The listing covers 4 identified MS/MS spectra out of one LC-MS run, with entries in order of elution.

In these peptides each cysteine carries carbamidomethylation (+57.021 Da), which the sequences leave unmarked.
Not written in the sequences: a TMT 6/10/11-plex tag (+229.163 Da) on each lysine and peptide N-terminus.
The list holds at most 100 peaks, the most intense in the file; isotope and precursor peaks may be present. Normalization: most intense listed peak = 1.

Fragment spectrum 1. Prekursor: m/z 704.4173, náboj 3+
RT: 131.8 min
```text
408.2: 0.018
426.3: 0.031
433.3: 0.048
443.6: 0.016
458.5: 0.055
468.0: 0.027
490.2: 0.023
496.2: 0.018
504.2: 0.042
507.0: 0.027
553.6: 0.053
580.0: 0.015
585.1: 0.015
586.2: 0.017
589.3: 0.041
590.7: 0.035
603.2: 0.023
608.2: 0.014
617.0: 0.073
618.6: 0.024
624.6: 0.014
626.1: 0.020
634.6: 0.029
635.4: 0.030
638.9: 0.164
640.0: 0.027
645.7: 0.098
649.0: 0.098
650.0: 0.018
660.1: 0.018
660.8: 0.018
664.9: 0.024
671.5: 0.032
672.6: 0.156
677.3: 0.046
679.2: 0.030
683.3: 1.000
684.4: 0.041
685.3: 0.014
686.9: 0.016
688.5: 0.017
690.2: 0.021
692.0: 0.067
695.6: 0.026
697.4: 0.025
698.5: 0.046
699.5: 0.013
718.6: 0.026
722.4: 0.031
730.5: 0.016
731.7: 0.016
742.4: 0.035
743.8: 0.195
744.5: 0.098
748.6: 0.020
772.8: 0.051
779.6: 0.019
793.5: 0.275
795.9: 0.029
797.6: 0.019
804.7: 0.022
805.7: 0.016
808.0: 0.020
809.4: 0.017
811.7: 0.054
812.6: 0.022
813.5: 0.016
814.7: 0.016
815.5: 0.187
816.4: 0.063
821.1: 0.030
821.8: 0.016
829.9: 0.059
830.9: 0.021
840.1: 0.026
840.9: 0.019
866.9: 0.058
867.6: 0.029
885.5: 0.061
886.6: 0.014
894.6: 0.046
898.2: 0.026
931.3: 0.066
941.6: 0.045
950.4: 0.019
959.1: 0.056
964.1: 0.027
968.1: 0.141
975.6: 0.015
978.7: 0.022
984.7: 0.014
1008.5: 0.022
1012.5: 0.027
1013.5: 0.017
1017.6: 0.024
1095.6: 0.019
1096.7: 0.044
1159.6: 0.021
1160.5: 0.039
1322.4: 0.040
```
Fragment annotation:
* 433.3 = y2
* 490.2 = b2
* 504.2 = y3
* 649.0 = b9^2+
* 672.6 = a4
* 683.3 = b4-17
* 684.4 = b4-17 isotope
* 815.5 = y6
* 816.4 = y6 isotope
* 840.1 = b13^2+
* 941.6 = b6
* 1012.5 = b7
* 1013.5 = b7 isotope
* 1159.6 = b8
Leading candidate: LFPLIQAM[Oxidation]HPTLAGK
Est. probability: 0.99
Precursor error: -3.7 ppm; Intensity explained: 35%; Bond coverage: 7 of 14; Order not shown by the fragments: L1-F2, P3-Q6, P10-L12, G14-K15

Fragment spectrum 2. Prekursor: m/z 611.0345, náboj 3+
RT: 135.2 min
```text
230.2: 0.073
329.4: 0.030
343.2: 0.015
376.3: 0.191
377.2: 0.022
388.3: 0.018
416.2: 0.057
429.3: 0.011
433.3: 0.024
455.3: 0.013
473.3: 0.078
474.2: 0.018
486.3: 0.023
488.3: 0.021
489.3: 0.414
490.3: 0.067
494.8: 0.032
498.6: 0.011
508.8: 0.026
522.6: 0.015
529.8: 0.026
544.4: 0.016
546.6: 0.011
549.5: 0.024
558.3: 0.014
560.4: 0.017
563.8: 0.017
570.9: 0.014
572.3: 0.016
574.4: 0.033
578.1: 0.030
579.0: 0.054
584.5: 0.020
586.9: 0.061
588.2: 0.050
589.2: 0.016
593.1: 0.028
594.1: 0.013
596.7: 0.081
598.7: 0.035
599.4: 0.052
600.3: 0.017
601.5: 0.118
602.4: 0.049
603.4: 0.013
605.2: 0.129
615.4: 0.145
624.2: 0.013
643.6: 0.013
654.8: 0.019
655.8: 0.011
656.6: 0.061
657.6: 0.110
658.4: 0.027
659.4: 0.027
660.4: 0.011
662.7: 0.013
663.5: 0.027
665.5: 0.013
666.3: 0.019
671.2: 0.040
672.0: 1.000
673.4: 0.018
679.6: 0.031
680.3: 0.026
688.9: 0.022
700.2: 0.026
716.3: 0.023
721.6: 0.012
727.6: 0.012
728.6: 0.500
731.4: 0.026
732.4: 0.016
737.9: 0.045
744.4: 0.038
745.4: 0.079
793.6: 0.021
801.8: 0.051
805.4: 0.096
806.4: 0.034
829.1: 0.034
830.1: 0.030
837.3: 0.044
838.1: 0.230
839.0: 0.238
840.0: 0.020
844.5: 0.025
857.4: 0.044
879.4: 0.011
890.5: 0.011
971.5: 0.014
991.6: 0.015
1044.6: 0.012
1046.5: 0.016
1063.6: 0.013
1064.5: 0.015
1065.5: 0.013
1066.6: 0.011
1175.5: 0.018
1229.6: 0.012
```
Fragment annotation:
* 376.3 = y1
* 377.2 = y1 isotope
* 486.3 = b7^2+
* 489.3 = y2
* 490.3 = y2 isotope
* 529.8 = b8^2+
* 584.5 = y3-18
* 586.9 = b10^2+
* 605.2 = p-18^3+
* 615.4 = b11^2+
* 659.4 = y4
* 660.4 = y4 isotope
* 672.0 = b12^2+
* 728.6 = b13^2+
* 744.4 = b5
* 857.4 = b6
Leading candidate: AVCALLNSGGGIIK
Est. probability: 0.99
Precursor error: +0.8 ppm; Intensity explained: 49%; Bond coverage: 8 of 13; Taxon: Homo sapiens; Order not shown by the fragments: A1-L5

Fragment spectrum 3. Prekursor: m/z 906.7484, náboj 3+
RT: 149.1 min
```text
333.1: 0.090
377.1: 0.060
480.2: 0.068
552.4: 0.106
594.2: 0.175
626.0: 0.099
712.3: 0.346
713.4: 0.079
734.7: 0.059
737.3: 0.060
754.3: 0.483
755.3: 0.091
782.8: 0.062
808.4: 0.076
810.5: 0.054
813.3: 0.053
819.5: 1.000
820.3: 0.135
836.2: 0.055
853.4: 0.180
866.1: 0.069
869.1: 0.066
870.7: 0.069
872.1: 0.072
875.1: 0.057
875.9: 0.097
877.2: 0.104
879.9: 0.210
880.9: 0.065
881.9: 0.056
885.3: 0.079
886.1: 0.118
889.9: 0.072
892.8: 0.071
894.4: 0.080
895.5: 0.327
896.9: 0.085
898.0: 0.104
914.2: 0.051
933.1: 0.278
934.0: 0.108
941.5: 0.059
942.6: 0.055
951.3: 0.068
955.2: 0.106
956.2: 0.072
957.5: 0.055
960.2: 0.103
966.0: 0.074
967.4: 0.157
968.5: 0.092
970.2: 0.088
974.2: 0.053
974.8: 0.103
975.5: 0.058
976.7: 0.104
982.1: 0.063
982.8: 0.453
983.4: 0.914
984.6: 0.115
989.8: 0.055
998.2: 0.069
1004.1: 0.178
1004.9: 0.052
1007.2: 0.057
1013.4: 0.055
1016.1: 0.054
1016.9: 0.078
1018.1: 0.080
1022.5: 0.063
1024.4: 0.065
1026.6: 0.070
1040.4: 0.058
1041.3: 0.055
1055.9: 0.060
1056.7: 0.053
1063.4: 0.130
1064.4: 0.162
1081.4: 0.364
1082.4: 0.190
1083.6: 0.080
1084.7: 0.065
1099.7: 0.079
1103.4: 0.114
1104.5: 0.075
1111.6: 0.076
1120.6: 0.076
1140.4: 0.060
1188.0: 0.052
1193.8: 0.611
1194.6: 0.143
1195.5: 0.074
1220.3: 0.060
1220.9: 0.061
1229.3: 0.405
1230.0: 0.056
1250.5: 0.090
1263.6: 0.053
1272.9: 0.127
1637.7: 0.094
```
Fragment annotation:
* 333.1 = y3
* 377.1 = b1
* 480.2 = y4
* 552.4 = b7^2+
* 594.2 = y5
* 712.3 = b4
* 713.4 = b4 isotope
* 734.7 = y12^2+
* 754.3 = y6
* 755.3 = y6 isotope
* 808.4 = y13^2+
* 819.5 = b11^2+
* 853.4 = y7
* 955.2 = y15^2+
* 967.4 = y8
* 968.5 = y8 isotope
* 983.4 = b14^2+
* 1004.1 = y16^2+
* 1063.4 = y9-18 or b15^2+
* 1064.4 = y9-17
* 1081.4 = y9
* 1082.4 = y9 isotope
* 1103.4 = b7
* 1104.5 = b7 isotope
* 1193.8 = b17^2+
* 1229.3 = b18^2+
* 1250.5 = b8
* 1272.9 = b19^2+
* 1637.7 = b11
Leading candidate: FSTM[Oxidation]PFM[Oxidation]FCNINNVCNFASR
Est. probability: 0.90
Precursor error: +6.3 ppm; Intensity explained: 52%; Bond coverage: 14 of 19; Taxon: Homo sapiens; Order not shown by the fragments: S2-M4, F6-M7, C9-I11

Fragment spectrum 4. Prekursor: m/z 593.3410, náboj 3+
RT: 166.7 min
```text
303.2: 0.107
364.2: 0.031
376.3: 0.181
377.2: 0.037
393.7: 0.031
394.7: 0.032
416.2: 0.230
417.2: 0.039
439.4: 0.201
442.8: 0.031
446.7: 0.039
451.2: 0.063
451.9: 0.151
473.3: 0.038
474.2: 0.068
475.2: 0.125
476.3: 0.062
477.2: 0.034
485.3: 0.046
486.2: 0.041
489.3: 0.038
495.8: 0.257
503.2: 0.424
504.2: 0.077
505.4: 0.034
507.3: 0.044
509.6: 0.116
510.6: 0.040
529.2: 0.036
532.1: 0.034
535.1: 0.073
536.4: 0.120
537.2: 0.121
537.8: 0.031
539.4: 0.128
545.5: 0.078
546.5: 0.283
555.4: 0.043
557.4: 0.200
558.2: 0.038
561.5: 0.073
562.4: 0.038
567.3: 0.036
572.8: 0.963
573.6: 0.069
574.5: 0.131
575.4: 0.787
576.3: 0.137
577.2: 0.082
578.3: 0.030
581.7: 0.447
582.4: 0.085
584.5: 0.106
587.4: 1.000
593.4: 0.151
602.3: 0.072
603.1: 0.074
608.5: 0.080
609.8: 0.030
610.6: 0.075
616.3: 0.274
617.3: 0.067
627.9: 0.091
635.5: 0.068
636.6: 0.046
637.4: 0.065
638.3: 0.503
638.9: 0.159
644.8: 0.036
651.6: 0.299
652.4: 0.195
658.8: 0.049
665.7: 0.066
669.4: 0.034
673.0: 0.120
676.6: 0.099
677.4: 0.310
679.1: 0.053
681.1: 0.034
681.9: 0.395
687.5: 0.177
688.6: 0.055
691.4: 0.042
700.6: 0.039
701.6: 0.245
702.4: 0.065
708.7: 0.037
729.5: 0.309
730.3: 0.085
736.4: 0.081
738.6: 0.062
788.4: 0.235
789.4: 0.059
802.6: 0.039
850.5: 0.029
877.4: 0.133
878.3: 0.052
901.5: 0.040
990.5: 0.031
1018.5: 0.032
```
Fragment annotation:
* 303.2 = y2
* 394.7 = y7^2+
* 416.2 = y3
* 417.2 = y3 isotope
* 451.2 = y8^2+
* 485.3 = y4-18
* 495.8 = b7^2+
* 503.2 = y4
* 504.2 = y4 isotope
* 546.5 = b8^2+
* 572.8 = b9-18^2+ or y10-18^2+
* 581.7 = y10^2+ or b9^2+
* 587.4 = p-18^3+
* 616.3 = y5 or b4
* 638.3 = b10^2+
* 669.4 = y6-18
* 673.0 = b11-18^2+
* 681.9 = b11^2+
* 687.5 = y6
* 688.6 = y6 isotope
* 729.5 = b12-18^2+
* 788.4 = y7
* 789.4 = y7 isotope
* 877.4 = b6
* 878.3 = b6 isotope
* 901.5 = y8
* 990.5 = b7
Leading candidate: EAVSNFLTALSLQR
Est. probability: 0.98
Precursor error: +4.2 ppm; Intensity explained: 49%; Bond coverage: 6 of 13; Taxon: Homo sapiens; Order not shown by the fragments: E1-F6, A9-L10, Q13-R14

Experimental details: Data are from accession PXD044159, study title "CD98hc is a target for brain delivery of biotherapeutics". Sampled organism(s): Homo sapiens. Digest: trypsin. Spectra were recorded on Orbitrap Fusion using CID fragmentation. The fragment scans are low resolution (about ±0.5 m/z).